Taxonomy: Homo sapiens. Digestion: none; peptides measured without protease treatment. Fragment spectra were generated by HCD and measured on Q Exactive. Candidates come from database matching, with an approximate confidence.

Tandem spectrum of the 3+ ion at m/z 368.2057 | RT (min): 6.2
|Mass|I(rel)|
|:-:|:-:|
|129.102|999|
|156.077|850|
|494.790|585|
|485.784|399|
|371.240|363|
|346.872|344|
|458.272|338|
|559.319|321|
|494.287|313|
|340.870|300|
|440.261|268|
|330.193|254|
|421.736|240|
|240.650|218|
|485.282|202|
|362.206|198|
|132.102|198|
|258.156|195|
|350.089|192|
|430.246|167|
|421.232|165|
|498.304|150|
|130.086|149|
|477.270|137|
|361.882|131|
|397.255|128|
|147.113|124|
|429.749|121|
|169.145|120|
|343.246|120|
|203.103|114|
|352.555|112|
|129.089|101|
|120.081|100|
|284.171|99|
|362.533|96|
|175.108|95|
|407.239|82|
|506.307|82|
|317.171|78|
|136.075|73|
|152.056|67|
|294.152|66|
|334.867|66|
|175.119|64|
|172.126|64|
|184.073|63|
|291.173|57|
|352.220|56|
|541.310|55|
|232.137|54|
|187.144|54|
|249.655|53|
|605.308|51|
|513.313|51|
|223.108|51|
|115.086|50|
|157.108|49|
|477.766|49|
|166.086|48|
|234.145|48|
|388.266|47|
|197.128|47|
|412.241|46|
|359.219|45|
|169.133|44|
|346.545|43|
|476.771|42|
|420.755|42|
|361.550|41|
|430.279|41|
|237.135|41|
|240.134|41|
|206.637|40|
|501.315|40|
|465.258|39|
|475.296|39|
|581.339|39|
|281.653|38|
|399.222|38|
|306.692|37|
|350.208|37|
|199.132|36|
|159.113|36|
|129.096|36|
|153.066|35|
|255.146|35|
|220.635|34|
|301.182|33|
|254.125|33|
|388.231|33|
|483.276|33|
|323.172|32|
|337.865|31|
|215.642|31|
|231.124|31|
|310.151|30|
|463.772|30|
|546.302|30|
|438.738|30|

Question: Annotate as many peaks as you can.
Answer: 156.077 -> y(1) +H | 284.171 -> y(2) +K | 397.255 -> y(3) +L | 199.132 -> y(3)^2 | 498.304 -> y(4) +T | 249.655 -> y(4)^2 | 323.172 -> y(5)^2 +M[Oxidation] | 258.156 -> b(2) +RT | 371.240 -> b(3) +L | 458.272 -> b(4) +S | 605.308 -> b(5) +M[Oxidation] | 240.650 -> y(4)-H2O^2 | 581.339 -> y(5)-CH4SO | 291.173 -> y(5)-CH4SO^2 | 440.261 -> b(4)-H2O | 220.635 -> b(4)-H2O^2 | 541.310 -> b(5)-CH4SO | 294.152 -> b(5)-H2O^2 | 343.246 -> a(3) | 430.279 -> a(4) | 346.872 -> parent-CH4SO^3 | 362.206 -> parent-H2O^3 | 362.533 -> parent-NH3^3

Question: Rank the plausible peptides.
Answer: {"RTLSM[Oxidation]TLKH": "firm, 99%"}

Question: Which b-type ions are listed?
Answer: b2, b3, b4 and b5.

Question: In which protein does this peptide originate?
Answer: Vacuolar protein sorting-associated protein 52 homolog (VPS52, Q8N1B4), residues 421 to 429.

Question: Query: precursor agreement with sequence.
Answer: The theoretical m/z is 368.2061, which gives an error of -1.1 ppm.

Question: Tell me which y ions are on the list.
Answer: y1, y2, y3, y4 and y5.